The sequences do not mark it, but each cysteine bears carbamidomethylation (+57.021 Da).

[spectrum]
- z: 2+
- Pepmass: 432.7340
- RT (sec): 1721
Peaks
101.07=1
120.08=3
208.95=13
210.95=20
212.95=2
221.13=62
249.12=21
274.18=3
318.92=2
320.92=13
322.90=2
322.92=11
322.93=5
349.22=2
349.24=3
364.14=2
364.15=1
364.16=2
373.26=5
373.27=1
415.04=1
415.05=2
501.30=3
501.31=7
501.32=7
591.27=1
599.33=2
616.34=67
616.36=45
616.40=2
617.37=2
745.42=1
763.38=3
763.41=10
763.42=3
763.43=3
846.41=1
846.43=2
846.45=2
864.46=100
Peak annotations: 101.07 Q immonium, 120.08 F immonium, 221.13 a2, 249.12 b2, 274.18 y2, 364.15 b3, 373.26 y3, 501.31 y4, 591.27 b5, 616.34 y5, 763.41 y6
Hits:
1) TFDQVVR, almost certain
Modifications: none
Calculated monoisotopic mass: 863.4501 Da
Mass error: +3.8 ppm
Bond coverage: 5 of 6
Taxon: Gossypium hirsutum
Measured neutral mass: 863.453 Da
Order not fixed by the main ion series: V6-R7

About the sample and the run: Taxon: Gossypium hirsutum. Sample conditions: material: cottonseed meal protein isolate; treatment: gossypol removal (phosphoric acid in ethanol). Enzyme: trypsin. Data were collected on TripleTOF 6600.